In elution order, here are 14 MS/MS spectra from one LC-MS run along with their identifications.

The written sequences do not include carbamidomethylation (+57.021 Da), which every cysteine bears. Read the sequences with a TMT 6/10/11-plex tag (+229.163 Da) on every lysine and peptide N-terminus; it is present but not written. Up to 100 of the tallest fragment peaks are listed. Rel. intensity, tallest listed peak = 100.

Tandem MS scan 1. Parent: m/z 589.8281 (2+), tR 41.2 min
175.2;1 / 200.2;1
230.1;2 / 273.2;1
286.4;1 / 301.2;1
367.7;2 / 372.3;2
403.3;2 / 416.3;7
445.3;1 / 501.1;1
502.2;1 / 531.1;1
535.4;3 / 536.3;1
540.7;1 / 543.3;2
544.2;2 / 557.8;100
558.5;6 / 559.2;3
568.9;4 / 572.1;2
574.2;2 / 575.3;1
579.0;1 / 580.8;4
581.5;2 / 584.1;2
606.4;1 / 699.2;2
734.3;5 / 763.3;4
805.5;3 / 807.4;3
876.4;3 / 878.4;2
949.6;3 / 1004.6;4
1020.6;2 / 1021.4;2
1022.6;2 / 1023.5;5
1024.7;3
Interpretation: AAYAQAAQR
Conf.: 90%
Calculated monoisotopic mass: 1177.6407 Da
Explained intensity: 14%
Source protein: Tubulin-folding cofactor E (PAPYR_195, A0ABQ8UWW8)
Interpreted peaks: 734.3 = b5+, 580.8 = parent-H2O++, 1004.6 = b8+, 876.4 = b7+, 807.4 = y7+, 535.4 = b3+, 805.5 = b6+, 878.4 = y8+, 536.3 = b3+ M+1

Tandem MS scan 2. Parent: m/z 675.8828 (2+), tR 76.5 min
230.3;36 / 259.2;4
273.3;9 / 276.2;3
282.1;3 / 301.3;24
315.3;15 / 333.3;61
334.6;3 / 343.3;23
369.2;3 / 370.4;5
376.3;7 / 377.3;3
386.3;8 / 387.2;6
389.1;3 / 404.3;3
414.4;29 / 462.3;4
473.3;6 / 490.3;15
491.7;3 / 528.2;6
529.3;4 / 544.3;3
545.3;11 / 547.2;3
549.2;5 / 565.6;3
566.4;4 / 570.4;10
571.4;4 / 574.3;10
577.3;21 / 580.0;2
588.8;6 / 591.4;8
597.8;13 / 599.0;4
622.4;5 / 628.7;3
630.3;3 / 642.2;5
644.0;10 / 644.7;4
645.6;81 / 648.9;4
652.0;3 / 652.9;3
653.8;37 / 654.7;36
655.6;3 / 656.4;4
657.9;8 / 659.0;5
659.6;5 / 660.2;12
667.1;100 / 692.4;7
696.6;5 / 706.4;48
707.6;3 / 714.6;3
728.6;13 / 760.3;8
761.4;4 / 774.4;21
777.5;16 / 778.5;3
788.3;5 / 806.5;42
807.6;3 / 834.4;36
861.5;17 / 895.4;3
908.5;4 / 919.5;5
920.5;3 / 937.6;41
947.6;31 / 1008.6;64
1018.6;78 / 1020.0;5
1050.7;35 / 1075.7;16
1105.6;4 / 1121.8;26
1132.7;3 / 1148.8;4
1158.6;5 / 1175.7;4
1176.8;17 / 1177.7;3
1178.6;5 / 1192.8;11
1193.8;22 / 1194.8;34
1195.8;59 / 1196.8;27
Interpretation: ALYEAGIQTR
Conf.: 99%
Calculated monoisotopic mass: 1349.7506 Da
Explained intensity: 39%
Source protein: Uncharacterized protein (PAPYR_6162, A0ABQ8UG00)
Interpreted peaks: 667.1 = parent-H2O++, 645.6 = y6+, 706.4 = b4+, 937.6 = y8+, 834.4 = b6+, 1050.7 = y9+, 947.6 = b7+, 414.4 = b2+, 301.3 = b1+, 774.4 = y7+, 577.3 = b3+, 1176.8 = b9+, 777.5 = b5+, 1075.7 = b8+, 574.3 = y5+, 273.3 = a1+, 386.3 = a2+ or y3-H2O+, 1158.6 = b9-H2O+, 259.2 = y2-NH3+, 778.5 = b5+ M+1, 1177.7 = b9+ M+1, 707.6 = b4+ M+1, 404.3 = y3+, 276.2 = y2+

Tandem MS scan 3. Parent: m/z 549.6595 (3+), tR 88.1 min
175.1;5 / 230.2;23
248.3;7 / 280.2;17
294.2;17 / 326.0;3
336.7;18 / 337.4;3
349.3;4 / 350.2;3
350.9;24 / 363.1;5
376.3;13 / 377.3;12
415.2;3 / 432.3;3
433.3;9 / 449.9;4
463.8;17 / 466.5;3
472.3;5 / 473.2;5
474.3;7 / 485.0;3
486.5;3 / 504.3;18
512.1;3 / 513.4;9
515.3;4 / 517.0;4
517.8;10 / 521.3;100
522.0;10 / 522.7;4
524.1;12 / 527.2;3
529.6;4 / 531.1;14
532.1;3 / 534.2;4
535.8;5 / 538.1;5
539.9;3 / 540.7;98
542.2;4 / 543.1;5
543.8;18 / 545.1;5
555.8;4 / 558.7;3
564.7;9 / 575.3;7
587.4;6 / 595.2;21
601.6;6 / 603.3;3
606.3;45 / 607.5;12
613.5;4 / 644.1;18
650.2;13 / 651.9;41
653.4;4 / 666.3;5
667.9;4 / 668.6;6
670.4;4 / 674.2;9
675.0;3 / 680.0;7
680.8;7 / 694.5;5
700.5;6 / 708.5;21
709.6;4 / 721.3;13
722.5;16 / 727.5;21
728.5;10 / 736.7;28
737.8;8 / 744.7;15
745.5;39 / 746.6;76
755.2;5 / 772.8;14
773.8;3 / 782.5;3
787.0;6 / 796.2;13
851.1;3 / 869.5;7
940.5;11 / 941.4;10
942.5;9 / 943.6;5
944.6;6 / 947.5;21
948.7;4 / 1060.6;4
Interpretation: KLPEDFNLGR
Conf.: 99%
Calculated monoisotopic mass: 1645.9557 Da
Explained intensity: 35%
Source protein: Dynein heavy chain 8 (PAPYR_5947, A0ABQ8ULL9)
Interpreted peaks: 521.3 = b5++, 606.3 = y5+, 651.9 = b7++, 350.9 = b2++, 230.2 = y4++, 595.2 = b6++, 947.5 = y8+, 708.5 = b8++, 543.8 = parent-H2O+++, 463.8 = b4++, 294.2 = b1++, 531.1 = y9++, 721.3 = y6+, 607.5 = y5+ M+1, 474.3 = y8++, 587.4 = b1+, 700.5 = b2+, 175.1 = y1+, 1060.6 = y9+, 948.7 = y8+ M+1

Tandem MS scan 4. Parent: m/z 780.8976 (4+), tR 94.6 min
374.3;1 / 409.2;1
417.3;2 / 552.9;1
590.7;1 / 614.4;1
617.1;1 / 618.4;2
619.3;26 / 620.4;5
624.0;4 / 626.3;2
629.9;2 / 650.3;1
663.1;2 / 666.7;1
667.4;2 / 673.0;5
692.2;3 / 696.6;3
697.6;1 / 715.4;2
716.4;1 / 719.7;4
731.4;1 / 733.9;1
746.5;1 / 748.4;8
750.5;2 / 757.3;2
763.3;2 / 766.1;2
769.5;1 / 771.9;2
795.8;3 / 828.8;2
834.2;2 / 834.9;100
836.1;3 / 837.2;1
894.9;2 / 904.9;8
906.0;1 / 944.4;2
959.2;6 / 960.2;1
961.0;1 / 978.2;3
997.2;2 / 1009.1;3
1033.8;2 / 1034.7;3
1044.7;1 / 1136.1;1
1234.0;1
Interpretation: DANRPDSNQSM(ox)EPTVEAGKPLYGGL
Conf.: 99%
Calculated monoisotopic mass: 3119.5599 Da
Explained intensity: 57%
Source protein: Transmembrane protein (PAPYR_5524, A0ABQ8UHP5)
Interpreted peaks: 834.9 = b19+++, 619.3 = y6+, 620.4 = y6+ M+1, 795.8 = b12++, 1009.1 = b16++, 1033.8 = y8+

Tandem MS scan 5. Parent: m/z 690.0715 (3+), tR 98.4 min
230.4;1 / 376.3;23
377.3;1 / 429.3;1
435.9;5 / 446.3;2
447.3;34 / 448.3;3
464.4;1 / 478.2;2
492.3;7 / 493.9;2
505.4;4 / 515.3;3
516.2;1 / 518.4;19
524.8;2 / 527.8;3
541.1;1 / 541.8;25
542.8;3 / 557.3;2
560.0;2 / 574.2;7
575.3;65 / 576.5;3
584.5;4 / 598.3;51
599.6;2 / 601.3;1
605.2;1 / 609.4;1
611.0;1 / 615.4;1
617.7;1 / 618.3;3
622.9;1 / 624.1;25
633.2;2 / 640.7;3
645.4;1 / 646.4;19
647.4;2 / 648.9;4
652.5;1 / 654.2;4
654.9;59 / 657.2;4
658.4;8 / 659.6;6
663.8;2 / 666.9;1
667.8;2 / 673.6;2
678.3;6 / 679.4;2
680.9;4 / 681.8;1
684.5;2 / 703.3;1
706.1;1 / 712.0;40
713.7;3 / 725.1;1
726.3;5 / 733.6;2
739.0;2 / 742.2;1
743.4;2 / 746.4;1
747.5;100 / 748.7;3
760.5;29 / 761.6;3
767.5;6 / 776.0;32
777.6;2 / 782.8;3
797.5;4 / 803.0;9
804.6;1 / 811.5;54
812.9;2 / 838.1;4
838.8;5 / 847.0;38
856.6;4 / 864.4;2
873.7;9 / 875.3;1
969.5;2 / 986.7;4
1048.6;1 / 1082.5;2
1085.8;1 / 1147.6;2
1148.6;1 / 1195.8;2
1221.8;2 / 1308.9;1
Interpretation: QYHPDIVLLNAGAAK
Conf.: 99%
Calculated monoisotopic mass: 2067.1883 Da
Explained intensity: 75%
Source protein: 4-alpha-glucanotransferase (PAPYR_3605, A0ABQ8UQA7)
Interpreted peaks: 747.5 = b11++, 575.3 = y4+, 654.9 = b9++, 811.5 = b13++, 598.3 = b8++, 712.0 = b10++, 847.0 = b14++, 447.3 = y2+, 776.0 = b12++, 760.5 = y6+, 541.8 = b7++, 376.3 = y1+, 518.4 = y3+, 646.4 = y5+, 873.7 = y7+, 658.4 = b3+, 492.3 = b6++, 435.9 = b5++, 986.7 = y8+, 761.6 = y6+ M+1, 576.5 = y4+ M+1, 448.3 = y2+ M+1, 493.9 = y8++, 743.4 = y6-NH3+, 647.4 = y5+ M+1, 377.3 = y1+ M+1

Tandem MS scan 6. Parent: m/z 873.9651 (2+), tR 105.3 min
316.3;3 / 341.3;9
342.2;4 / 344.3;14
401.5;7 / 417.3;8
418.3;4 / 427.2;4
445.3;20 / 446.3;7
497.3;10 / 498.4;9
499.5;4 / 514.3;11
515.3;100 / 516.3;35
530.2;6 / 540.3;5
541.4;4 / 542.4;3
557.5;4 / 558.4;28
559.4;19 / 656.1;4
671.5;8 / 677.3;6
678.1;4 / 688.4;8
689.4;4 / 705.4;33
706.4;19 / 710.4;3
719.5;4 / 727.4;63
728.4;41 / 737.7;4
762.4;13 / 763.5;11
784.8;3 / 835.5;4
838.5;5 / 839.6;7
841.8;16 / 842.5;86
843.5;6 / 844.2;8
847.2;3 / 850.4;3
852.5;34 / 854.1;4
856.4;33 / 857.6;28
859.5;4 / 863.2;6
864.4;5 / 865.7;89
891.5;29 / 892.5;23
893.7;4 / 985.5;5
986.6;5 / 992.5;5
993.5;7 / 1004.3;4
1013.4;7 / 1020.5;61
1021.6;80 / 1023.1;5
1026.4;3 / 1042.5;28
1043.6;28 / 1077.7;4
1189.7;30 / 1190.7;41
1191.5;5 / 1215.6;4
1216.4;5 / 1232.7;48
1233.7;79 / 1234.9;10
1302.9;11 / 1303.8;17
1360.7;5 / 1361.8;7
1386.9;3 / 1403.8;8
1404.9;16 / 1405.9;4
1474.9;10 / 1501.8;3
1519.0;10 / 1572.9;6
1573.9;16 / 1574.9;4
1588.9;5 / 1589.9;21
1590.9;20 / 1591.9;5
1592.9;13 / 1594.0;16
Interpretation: NTLFGEEPDQIVR
Conf.: 99%
Calculated monoisotopic mass: 1745.9151 Da
Explained intensity: 41%
Source protein: intramembrane prenyl-peptidase Rce1 (PAPYR_3890, A0ABQ8UR61)
Interpreted peaks: 515.3 = y4+, 727.4 = y6+, 1020.5 = b7+, 1232.7 = b9+, 516.3 = y4+ M+1, 856.4 = y7+, 705.4 = b4+, 1189.7 = y10+, 891.5 = b6+, 1042.5 = y9+, 558.4 = b3+, 445.3 = b2+, 706.4 = b4+ M+1, 344.3 = b1+, 762.4 = b5+, 1302.9 = y11+, 497.3 = y4-H2O+, 417.3 = a2+, 688.4 = b4-NH3+, 1403.8 = y12+, 446.3 = b2+ M+1, 1572.9 = b12+, 985.5 = y8+, 1360.7 = b10+, 992.5 = a7+, 838.5 = y7-H2O+, 540.3 = b3-H2O+, 1215.6 = b9-NH3+, 427.2 = b2-H2O+, 689.4 = b4-NH3+ M+1, 710.4 = y6-NH3+, 316.3 = a1+

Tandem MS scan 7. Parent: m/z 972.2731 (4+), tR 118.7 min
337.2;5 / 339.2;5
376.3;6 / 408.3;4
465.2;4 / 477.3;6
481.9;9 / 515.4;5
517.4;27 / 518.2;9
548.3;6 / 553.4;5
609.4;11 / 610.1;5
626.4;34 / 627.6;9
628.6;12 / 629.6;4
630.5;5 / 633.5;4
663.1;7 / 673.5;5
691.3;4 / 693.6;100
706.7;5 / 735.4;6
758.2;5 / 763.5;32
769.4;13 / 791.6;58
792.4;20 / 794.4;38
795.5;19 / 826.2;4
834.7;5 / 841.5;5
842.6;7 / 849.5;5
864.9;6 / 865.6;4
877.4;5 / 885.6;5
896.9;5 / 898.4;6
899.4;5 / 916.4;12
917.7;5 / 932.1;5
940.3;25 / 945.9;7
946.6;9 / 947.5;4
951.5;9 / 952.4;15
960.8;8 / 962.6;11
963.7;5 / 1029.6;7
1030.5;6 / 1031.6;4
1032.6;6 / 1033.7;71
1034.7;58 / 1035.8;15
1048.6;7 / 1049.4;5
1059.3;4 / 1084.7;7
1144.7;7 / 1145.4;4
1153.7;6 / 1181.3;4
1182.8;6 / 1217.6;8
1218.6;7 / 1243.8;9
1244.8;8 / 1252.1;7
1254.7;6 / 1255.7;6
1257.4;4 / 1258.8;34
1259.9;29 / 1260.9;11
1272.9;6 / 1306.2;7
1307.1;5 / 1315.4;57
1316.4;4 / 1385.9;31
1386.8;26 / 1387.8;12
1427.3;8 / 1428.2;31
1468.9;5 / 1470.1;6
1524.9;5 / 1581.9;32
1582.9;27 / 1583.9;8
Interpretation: EAPVPAPAAPQPPAPVASAPASTPVPAPAAEDADATK
Conf.: 90%
Calculated monoisotopic mass: 3885.0566 Da
Explained intensity: 53%
Source protein: Ribosome biogenesis protein NSA1 (PAPYR_8257, A0ABQ8UCK6)
Interpreted peaks: 693.6 = y12++, 1033.7 = b9+, 791.6 = y14++, 1034.7 = b9+ M+1, 794.4 = b6+, 626.4 = b4+, 1258.8 = b11+, 1581.9 = y14+, 1385.9 = y12+, 1259.9 = b11+ M+1, 517.4 = b9++, 1582.9 = y14+ M+1, 1386.8 = y12+ M+1, 795.5 = b6+ M+1, 609.4 = y10++ or b4-NH3+, 962.6 = b8+, 481.9 = b8++, 1427.3 = y28++, 1217.6 = y10+, 1218.6 = y10+ M+1, 1048.6 = y20++, 477.3 = y2+, 1032.6 = y8-NH3+, 376.3 = y1+, 548.3 = y3+, 963.7 = b8+ M+1, 849.5 = y6+, 1059.3 = b21++

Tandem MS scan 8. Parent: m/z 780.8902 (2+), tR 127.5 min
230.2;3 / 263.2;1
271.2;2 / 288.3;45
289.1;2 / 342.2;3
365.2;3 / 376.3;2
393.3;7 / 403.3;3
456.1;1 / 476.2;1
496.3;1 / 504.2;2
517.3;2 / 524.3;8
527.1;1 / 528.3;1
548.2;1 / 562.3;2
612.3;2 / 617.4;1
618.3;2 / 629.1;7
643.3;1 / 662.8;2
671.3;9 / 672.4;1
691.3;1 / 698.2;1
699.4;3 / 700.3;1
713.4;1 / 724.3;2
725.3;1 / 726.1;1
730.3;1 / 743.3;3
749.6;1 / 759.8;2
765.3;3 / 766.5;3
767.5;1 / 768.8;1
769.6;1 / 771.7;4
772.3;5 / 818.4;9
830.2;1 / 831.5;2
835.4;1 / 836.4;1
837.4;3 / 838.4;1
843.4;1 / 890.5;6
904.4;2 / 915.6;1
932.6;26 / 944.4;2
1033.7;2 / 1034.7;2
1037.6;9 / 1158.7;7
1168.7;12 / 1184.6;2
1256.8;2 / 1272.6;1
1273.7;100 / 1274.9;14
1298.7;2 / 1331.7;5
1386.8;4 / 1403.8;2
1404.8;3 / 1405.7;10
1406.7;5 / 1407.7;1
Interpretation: YMFFNPEDIR
Conf.: 99%
Calculated monoisotopic mass: 1559.7645 Da
Explained intensity: 64%
Source protein: Pre-rRNA-processing protein TSR1 (PAPYR_7241, A0ABQ8UDH2)
Interpreted peaks: 1273.7 = b8+, 288.3 = y2+, 932.6 = b5+, 1168.7 = y9+, 1037.6 = y8+, 818.4 = b4+, 671.3 = b3+, 524.3 = b2+, 1158.7 = b7+, 393.3 = b1+, 890.5 = y7+, 1386.8 = b9+, 403.3 = y3+, 743.3 = y6+, 365.2 = a1+, 672.4 = b3+ M+1

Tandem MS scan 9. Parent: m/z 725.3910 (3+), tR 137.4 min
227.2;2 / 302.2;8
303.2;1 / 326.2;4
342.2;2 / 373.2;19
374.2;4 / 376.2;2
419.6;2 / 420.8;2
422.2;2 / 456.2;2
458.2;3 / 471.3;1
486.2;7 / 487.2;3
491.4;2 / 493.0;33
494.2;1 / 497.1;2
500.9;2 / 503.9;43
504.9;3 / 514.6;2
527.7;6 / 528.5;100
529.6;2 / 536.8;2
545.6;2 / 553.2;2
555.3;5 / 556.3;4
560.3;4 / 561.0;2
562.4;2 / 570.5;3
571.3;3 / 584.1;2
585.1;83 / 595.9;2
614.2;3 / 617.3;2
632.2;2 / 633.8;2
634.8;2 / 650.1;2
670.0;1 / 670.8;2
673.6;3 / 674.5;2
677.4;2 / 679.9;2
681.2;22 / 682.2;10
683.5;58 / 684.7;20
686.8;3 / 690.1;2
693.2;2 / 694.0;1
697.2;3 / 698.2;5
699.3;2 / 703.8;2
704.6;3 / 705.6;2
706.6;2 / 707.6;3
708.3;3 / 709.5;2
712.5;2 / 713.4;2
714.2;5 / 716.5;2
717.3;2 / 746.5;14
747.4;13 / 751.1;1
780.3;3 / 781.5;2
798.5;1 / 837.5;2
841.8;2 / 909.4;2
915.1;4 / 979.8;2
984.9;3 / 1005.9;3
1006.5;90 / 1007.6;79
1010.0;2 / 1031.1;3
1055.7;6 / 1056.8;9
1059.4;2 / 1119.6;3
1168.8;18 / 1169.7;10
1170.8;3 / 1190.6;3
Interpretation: LLVQPGM(ox)ALPEVPYMDR
Conf.: 99%
Calculated monoisotopic mass: 2173.1478 Da
Explained intensity: 61%
Source protein: Narbonolide/10-deoxymethynolide synthase PikA1 (PAPYR_8948, A0ABQ8U9J5)
Interpreted peaks: 528.5 = b8++, 1006.5 = y8+, 585.1 = b9++, 683.5 = b4+, 503.9 = y8++, 493.0 = b7++, 681.2 = y5+, 1168.8 = b9+, 746.5 = y13++, 1169.7 = b9+ M+1, 682.2 = y5+ M+1, 1055.7 = b8+, 555.3 = b3+, 560.3 = y9++, 780.3 = y6+, 1190.6 = y10+, 1119.6 = y9+, 837.5 = b6+, 781.5 = y6+ M+1

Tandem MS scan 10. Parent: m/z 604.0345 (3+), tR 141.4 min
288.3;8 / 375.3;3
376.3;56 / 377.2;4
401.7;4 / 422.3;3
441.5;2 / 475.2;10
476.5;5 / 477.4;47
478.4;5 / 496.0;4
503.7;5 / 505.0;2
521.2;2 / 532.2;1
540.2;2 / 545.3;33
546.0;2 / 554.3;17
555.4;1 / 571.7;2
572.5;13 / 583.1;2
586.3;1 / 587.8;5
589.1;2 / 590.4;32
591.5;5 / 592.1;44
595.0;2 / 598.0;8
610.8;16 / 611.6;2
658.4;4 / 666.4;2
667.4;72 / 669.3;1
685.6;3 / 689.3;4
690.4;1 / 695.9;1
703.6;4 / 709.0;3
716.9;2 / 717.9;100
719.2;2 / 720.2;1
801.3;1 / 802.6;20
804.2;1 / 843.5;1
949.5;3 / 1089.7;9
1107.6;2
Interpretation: QYPAIFGTLLTK
Conf.: 99%
Calculated monoisotopic mass: 1809.0806 Da
Explained intensity: 79%
Source protein: Carbohydrate kinase family protein (PAPYR_4994, A0ABQ8UK58)
Interpreted peaks: 717.9 = b11++, 667.4 = b10++, 376.3 = y1+, 477.4 = y2+, 545.3 = b8-H2O++, 590.4 = y3+ or a3+, 802.6 = b5+, 554.3 = b8++, 610.8 = b9++, 572.5 = y3-H2O+, 475.2 = b6++, 1089.7 = b8-H2O+, 478.4 = y2+ M+1, 503.7 = b7++, 703.6 = y4+, 377.2 = y1+ M+1, 689.3 = b4+, 422.3 = y6-H2O++, 949.5 = b6+, 709.0 = b11-H2O++, 685.6 = y4-H2O+, 690.4 = b4+ M+1

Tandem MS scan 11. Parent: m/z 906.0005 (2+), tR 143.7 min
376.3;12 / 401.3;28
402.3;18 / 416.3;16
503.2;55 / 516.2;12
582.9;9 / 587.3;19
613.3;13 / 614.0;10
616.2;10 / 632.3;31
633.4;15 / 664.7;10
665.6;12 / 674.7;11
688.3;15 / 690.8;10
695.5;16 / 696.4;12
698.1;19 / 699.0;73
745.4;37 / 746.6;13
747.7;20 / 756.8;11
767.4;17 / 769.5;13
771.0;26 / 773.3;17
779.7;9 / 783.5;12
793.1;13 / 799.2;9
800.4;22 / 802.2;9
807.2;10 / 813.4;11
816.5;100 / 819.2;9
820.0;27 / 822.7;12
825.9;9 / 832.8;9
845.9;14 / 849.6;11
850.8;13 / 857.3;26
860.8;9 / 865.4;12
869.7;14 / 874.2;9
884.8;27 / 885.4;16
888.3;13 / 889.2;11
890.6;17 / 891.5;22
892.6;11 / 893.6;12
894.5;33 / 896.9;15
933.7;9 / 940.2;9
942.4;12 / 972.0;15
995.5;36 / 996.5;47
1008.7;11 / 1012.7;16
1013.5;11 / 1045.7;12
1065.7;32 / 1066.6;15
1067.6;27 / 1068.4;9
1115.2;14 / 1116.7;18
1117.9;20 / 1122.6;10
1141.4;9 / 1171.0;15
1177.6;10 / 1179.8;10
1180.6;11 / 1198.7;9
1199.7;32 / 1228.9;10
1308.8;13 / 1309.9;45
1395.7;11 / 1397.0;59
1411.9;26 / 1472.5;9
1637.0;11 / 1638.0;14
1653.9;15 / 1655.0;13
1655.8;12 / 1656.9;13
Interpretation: SADELAPVWPDILR
Conf.: 99%
Calculated monoisotopic mass: 1809.9828 Da
Explained intensity: 25%
Source protein: Choice-of-anchor D domain (PAPYR_2452, A0ABQ8URC5)
Interpreted peaks: 816.5 = b6+, 503.2 = b3+, 745.4 = b5+, 995.5 = y8+, 632.3 = b4+, 401.3 = y3+, 1012.7 = b8+, 896.9 = parent-H2O++, 633.4 = b4+ M+1, 1066.6 = y9+, 613.3 = y5+, 746.6 = b5+ M+1, 1308.8 = y11+, 516.2 = y4+, 1180.6 = b9-H2O+, 1013.5 = b8+ M+1, 1179.8 = y10+, 1198.7 = b9+

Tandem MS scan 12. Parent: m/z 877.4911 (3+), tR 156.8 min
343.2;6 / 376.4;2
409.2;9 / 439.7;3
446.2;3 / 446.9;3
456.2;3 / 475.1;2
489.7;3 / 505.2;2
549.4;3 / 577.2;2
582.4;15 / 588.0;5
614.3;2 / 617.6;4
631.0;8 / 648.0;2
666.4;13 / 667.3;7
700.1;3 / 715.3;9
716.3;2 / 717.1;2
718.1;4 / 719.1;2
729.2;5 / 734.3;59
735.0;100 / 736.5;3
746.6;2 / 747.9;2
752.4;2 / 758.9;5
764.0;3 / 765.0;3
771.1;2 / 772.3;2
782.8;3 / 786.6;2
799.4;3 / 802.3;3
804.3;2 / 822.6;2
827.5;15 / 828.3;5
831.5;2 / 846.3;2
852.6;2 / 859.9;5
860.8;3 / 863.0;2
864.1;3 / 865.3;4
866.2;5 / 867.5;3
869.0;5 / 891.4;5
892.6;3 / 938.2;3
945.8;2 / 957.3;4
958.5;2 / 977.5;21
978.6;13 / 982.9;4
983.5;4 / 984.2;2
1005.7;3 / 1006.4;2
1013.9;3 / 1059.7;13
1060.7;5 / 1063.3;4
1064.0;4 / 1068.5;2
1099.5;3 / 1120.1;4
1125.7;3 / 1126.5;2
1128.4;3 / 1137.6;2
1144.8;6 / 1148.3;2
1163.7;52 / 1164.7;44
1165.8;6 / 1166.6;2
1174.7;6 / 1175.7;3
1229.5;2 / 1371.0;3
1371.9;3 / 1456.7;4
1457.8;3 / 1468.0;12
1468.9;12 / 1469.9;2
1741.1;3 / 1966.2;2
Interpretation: GESLVYVWPPVDPAPGAPLLPAR
Conf.: 90%
Calculated monoisotopic mass: 2629.4471 Da
Explained intensity: 51%
Source protein: Uncharacterized protein (PAPYR_1760, A0ABQ8USZ1)
Interpreted peaks: 734.3 = y15++, 1163.7 = b8+, 1164.7 = b8+ M+1, 977.5 = b7+, 827.5 = y16++, 582.4 = b8++, 1059.7 = y11+, 978.6 = b7+ M+1, 666.4 = y6+, 1468.9 = y15+ M+1, 1468.0 = y15+, 715.3 = b5+, 667.3 = y6+ M+1, 343.2 = y3+, 1144.8 = b20++, 1174.7 = y12+, 1060.7 = y11+ M+1, 588.0 = y12++, 891.4 = y9+, 1456.7 = b11+, 456.2 = y4+, 1457.8 = b11+ M+1, 1175.7 = y12+ M+1, 892.6 = y9+ M+1, 1371.0 = y14+, 786.6 = b12++, 716.3 = b5+ M+1

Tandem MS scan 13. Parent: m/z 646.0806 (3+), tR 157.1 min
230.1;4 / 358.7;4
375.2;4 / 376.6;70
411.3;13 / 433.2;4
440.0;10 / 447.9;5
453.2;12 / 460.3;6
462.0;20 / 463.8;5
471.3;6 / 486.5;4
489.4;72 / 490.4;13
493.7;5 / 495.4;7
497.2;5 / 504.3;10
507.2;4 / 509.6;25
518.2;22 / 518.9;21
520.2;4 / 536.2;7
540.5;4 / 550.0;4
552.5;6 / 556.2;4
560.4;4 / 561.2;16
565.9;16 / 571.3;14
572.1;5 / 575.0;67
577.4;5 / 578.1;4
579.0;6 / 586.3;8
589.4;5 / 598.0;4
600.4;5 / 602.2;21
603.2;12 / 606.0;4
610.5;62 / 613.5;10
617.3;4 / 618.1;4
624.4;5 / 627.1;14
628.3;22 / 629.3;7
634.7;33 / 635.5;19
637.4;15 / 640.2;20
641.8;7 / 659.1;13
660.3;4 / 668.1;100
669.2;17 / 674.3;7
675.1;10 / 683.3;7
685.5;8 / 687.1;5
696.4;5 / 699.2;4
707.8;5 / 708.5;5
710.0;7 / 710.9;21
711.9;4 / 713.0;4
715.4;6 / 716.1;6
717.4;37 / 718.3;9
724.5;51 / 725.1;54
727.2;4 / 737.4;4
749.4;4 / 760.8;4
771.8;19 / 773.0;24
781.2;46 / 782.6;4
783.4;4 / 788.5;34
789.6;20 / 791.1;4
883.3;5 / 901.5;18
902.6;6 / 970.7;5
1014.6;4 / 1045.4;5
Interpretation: VLEIHTLIADILK
Conf.: 99%
Calculated monoisotopic mass: 1935.2174 Da
Explained intensity: 48%
Source protein: C9orf72-like protein family (PAPYR_4402, A0ABQ8UKA9)
Interpreted peaks: 668.1 = b10++, 489.4 = y2+, 575.0 = b8++, 610.5 = b9++, 724.5 = b11++, 781.2 = b12++, 717.4 = y4+, 788.5 = y5+, 518.2 = b7++, 462.0 = b6++, 789.6 = y5+ M+1, 640.2 = parent-H2O+++, 901.5 = y6+, 565.9 = b8-H2O++, 571.3 = b3+, 627.1 = y9++, 490.4 = y2+ M+1, 659.1 = b10-H2O++, 411.3 = b5++, 718.3 = y4+ M+1, 902.6 = y6+ M+1, 1014.6 = y7+

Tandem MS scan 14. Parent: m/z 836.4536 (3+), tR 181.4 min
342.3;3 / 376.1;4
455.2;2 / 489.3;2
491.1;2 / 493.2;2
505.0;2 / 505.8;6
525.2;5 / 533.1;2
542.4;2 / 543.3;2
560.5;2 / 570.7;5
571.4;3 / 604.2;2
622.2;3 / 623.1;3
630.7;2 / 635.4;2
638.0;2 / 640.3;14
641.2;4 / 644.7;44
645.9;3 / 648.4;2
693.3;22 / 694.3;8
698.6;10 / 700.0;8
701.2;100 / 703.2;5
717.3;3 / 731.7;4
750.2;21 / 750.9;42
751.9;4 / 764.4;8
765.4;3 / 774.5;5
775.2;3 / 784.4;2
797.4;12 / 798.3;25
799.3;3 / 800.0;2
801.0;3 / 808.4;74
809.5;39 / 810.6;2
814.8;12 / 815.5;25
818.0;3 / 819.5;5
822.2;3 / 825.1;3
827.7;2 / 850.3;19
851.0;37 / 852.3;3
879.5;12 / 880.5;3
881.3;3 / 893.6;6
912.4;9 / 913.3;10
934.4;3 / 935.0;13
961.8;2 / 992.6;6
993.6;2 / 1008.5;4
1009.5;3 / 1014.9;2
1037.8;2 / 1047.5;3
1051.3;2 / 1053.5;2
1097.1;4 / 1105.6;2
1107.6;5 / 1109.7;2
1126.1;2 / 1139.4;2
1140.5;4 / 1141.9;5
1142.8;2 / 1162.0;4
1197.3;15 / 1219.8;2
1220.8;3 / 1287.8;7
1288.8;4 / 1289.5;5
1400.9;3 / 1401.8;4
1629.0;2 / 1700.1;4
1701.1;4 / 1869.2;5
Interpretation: GAALGVVDPMFIVEAPAPGAVEAP
Conf.: 99%
Calculated monoisotopic mass: 2506.3344 Da
Explained intensity: 58%
Source protein: Non-specific serine/threonine protein kinase (PAPYR_10466, A0ABQ8UD23)
Interpreted peaks: 701.2 = b12++, 808.4 = y9+, 644.7 = b11++, 750.9 = b13++, 809.5 = y9+ M+1, 693.3 = y8-H2O+, 850.3 = b15++, 640.3 = y7+, 935.0 = b17++, 814.8 = b14++, 879.5 = y10+, 797.4 = b7+, 698.6 = b6+, 912.4 = b8+, 694.3 = y8-H2O+ M+1, 1287.8 = b11+, 1107.6 = y12+, 1140.5 = b10+, 1008.5 = y11+, 1701.1 = b15+ M+1, 1700.1 = b15+, 641.2 = y7+ M+1, 1288.8 = b11+ M+1, 1400.9 = b12+, 880.5 = y10+ M+1, 542.4 = b4+

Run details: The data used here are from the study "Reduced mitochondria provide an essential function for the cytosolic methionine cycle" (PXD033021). Material from Paratrimastix pyriformis was analysed. Recorded for this sample: material: cells; tmt channels: differential centrifugation subcellular fractions (LOPIT). Digestion enzyme: trypsin. These are CID spectra acquired on Orbitrap Fusion. Expect fragment mass errors of up to 0.5 m/z.